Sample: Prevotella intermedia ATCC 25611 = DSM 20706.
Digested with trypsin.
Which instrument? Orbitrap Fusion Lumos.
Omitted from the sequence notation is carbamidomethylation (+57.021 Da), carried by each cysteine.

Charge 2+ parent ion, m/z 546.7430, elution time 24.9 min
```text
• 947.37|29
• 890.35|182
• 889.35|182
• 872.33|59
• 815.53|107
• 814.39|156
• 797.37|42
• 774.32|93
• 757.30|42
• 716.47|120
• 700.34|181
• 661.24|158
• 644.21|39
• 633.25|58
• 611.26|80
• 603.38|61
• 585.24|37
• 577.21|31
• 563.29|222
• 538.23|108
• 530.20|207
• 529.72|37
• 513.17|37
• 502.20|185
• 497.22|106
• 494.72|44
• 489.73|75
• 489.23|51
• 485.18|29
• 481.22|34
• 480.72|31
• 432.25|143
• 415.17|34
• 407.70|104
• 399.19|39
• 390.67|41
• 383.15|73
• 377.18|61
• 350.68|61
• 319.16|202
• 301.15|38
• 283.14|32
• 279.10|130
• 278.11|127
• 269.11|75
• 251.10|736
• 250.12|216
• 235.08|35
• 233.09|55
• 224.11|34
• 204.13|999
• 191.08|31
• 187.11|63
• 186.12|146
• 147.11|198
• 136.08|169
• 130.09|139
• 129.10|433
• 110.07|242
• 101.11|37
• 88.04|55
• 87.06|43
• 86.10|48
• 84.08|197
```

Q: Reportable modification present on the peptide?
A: No reportable modification.

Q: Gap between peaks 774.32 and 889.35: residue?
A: The residue matching the gap of 115.03 is aspartate (D), residue mass 115.03.

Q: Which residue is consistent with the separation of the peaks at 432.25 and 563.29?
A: Peak-to-peak difference 131.04; matches methionine (M), residue mass 131.04.

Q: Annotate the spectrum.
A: 147.11 (y1 +K) | 204.13 (y2 +G) | 319.16 (y3 +D) | 432.25 (y4 +L) | 563.29 (y5 +M) | 700.34 (y6 +H) | 350.68 (y6 2+) | 814.39 (y7 +N) | 407.70 (y7 2+) | 489.23 (y8 2+ +Y) | 279.10 (b2 +DY) | 530.20 (b4 +NH) | 661.24 (b5 +M) | 774.32 (b6 +L) | 889.35 (b7 +D) | 129.10 (y1-H2O) | 130.09 (y1-NH3) | 186.12 (y2-H2O) | 187.11 (y2-NH3) | 301.15 (y3-H2O) | 797.37 (y7-NH3) | 399.19 (y7-NH3 2+) | 480.72 (y8-NH3 2+) | 513.17 (b4-NH3) | 644.21 (b5-NH3) | 757.30 (b6-NH3) | 872.33 (b7-NH3) | 88.04 (a1) | 251.10 (a2) | 502.20 (a4) | 633.25 (a5) | 538.23 (prec-NH3 2+) | 269.11 (HM internal) | 383.15 (NHM internal) | 415.17 (YNH internal) | 497.22 (HMLD internal) | 84.08 (K-NH3 immonium) | 86.10 (L/I immonium) | 87.06 (N immonium) | 101.11 (K immonium) | 110.07 (H immonium) | 136.08 (Y immonium) | 481.22 (y8-NH3 2+ isotope) | 890.35 (b7 isotope)

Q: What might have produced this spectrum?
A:
- DYNHMLDGK (very strong)
Looks chimeric with: NYVITLNKK (2+, m/z 546.82): 278.11 (b2) | 377.18 (b3) | 603.38 (y5) | 716.47 (y6) | 815.53 (y7)